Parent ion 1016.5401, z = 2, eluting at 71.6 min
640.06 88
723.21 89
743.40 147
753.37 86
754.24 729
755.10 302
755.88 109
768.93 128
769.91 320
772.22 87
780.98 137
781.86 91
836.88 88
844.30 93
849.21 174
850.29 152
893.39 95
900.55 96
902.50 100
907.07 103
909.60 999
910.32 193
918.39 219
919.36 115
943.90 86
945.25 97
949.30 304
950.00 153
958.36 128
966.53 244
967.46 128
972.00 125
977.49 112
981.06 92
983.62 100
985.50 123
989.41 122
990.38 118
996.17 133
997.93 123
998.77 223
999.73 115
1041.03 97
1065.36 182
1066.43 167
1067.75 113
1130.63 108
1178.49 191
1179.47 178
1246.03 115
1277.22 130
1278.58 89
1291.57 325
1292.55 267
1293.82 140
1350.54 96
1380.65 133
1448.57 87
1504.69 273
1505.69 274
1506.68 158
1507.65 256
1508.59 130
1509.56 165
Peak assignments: 919.36 = y7, 1066.43 = y8 +F, 1179.47 = y9 +L, 1448.57 = y12 +GVI, 1505.69 = y13 +G, 753.37 = y13^2, 909.60 = y16^2 +PCI, 966.53 = b10, 723.21 = b8-17, 967.46 = b10 iso1, 1506.68 = y13 iso1
Candidates:
- VNPCIGGVILFHETLYEK - highly likely, 90%
PTMs: none | Elemental formula: C94H146N22O26S | Theoretical neutral mass: 2031.0499 Da | Precursor error: +7.7 ppm | Matched intensity: 23% | Measured neutral mass: 2031.066 Da | Residues whose order the peaks leave open: V1-N2, P3-I5, G7-I9, H12-K18

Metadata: Protease for the digest: trypsin. The experiment used CID for fragmentation. Fragment masses are of low resolution, good to about 0.5 m/z.